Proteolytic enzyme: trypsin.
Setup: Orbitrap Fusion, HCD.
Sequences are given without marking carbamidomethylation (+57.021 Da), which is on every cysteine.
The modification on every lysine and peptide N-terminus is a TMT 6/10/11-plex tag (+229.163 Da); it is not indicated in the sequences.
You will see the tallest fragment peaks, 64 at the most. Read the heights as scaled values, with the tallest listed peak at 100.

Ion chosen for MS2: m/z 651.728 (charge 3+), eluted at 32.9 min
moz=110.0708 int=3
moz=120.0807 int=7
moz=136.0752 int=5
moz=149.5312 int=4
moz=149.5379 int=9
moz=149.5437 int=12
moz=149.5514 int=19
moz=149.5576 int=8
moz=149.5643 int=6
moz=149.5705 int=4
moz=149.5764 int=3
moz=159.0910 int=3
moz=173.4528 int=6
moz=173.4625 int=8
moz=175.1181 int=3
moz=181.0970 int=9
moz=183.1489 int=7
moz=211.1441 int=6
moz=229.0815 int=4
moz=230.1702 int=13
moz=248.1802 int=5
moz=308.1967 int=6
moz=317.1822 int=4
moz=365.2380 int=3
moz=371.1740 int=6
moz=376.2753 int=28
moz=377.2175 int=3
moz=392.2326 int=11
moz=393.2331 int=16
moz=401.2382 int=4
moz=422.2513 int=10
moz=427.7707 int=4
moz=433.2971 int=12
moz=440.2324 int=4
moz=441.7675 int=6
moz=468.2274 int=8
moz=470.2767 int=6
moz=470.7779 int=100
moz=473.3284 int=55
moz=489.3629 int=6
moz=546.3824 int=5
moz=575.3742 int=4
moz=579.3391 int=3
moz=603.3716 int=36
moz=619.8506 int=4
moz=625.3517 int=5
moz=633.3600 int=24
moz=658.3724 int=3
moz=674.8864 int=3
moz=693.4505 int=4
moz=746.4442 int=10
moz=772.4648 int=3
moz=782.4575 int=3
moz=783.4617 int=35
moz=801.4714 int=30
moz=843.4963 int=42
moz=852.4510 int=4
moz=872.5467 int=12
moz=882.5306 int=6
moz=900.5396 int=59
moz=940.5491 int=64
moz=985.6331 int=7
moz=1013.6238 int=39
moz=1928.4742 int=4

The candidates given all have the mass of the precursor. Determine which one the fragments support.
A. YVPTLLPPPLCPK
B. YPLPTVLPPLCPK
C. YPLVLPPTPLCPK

B (YPLPTVLPPLCPK).

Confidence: 99%
Assigned peaks:
- immonium Y, 136.0752
- internal-PL-28, 183.1489
- internal-PL, 211.1441
- tag ion, 230.1702
- internal-PLP, 308.1967
- y3^2, 317.1822
- a1, 365.2380
- internal-PLC, 371.1740
- y1, 376.2753
- b1, 393.2331
- y5^2, 422.2513
- internal-PPLC, 468.2274
- y6^2, 470.7779
- y2, 473.3284
- a3, 575.3742
- b3, 603.3716
- y3, 633.3600
- y4, 746.4442
- y12-17^2, 772.4648
- b5-18, 783.4617
- b5, 801.4714
- y5, 843.4963
- a6, 872.5467
- b6-18, 882.5306
- b6, 900.5396
- y6, 940.5491
- a7, 985.6331
- b7, 1013.6238